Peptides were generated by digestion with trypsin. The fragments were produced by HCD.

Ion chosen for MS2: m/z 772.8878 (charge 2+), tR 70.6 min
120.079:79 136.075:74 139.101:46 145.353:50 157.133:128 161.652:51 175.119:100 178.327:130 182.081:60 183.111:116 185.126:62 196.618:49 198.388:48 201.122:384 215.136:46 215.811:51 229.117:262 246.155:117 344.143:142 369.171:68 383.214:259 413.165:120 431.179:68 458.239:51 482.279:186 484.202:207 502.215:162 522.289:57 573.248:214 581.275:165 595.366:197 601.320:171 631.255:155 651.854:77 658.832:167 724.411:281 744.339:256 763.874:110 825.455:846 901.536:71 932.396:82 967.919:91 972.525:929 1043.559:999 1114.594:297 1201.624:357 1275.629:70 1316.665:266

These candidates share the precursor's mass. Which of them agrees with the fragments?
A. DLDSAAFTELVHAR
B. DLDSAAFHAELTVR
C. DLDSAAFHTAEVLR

A; DLDSAAFTELVHAR.

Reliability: firm, 99%
Assigned peaks: imm F = 120.079; y1 = 175.119; a2 = 201.122; b2 = 229.117; y2 = 246.155; b3 = 344.143; y3 = 383.214; b4-H2O = 413.165; b4 = 431.179; y4 = 482.279; b5-H2O = 484.202; b5 = 502.215; y9²⁺ = 522.289; b6 = 573.248; y5 = 595.366; y11²⁺ = 601.320; y12²⁺ = 658.832; y6 = 724.411; precursor-H2O²⁺ = 763.874; y7 = 825.455; b9-H2O = 932.396; y8 = 972.525; y9 = 1043.559; y10 = 1114.594; y11 = 1201.624; y12 = 1316.665